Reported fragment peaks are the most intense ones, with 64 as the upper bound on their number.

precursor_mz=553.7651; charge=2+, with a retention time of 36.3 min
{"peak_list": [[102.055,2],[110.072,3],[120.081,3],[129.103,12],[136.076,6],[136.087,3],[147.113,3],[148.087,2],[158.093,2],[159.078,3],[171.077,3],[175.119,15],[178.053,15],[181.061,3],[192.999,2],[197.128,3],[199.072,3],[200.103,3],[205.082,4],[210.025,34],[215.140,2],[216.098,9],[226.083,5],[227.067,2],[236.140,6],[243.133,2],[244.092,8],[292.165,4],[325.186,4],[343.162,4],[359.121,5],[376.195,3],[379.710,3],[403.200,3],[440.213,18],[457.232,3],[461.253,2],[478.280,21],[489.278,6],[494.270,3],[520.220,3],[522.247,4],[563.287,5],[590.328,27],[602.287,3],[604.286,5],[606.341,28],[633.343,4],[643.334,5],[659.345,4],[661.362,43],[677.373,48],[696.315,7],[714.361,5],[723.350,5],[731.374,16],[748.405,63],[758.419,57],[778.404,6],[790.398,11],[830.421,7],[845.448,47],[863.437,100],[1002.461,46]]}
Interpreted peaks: y1 +R 175.119, y4 +GFV 478.280, y5 +Q 606.341, y6 +A 677.373, y7 +A 748.405, y8 +D 863.437, b2 +NE 244.092, b3 +D 359.121, y1-NH3 158.093, y4-NH3 461.253, y7-NH3 731.374, b2-H2O 226.083, b2-NH3 227.067, a2 216.098, internal AQ 200.103, E immonium 102.055, F immonium 120.081
Top candidate: NEDAAQGFVR
ID confidence: 0.99
Molecular formula: C46H71N15O17; Calculated monoisotopic mass: 1105.5152 Da; Share of listed intensity explained: 42%; Backbone bonds with an ion: 6 of 9; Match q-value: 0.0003; Residues the ladder does not order: N1-E2, G7-V9

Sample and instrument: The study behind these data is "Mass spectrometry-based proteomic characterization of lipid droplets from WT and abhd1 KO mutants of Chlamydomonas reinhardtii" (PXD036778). Species sampled: Chlamydomonas reinhardtii. Conditions of this sample: material: isolated lipid droplets; treatment: nitrogen starvation; genotype: wild type. Cleavage enzyme: trypsin. What were the spectra measured on? Q Exactive HF.